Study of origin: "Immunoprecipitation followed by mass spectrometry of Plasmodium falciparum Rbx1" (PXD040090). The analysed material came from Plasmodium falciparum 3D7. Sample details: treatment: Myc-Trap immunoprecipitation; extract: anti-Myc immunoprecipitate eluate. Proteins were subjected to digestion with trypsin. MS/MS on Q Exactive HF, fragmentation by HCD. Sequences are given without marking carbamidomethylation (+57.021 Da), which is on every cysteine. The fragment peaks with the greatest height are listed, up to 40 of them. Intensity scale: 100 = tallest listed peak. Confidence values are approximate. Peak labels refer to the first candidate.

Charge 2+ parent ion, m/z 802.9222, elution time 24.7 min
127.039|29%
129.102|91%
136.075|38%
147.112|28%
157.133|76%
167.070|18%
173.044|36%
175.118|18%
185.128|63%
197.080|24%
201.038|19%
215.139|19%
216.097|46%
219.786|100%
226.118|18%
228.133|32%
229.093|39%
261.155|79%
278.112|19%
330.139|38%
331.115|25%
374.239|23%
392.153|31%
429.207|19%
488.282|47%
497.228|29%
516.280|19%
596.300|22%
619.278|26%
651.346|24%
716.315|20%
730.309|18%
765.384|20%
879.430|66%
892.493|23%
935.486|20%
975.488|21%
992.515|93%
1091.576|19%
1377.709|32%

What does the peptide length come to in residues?
Number of residues: 14.

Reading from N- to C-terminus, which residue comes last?
Lysine (K)

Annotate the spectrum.
y1 +K (147.112), y2 +N (261.155), y3 +I (374.239), y4 +N (488.282), y5 +Y (651.346), y6 +N (765.384), y7 +N (879.430), y8 +I (992.515), y9 +V (1091.576), b2 +AL (185.128), y1-H2O (129.102), y8-NH3 (975.488), b6-NH3 (596.300), a2 (157.133), LT internal (215.139), TN internal (216.097), IN internal (228.133), NN internal (229.093), NY internal (278.112), TNN internal (330.139), NNY internal (392.153), TNNV internal (429.207), imm(Y) (136.075)

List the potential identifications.
1. ALTNNVINNYNINK: 99%

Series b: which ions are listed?
b2.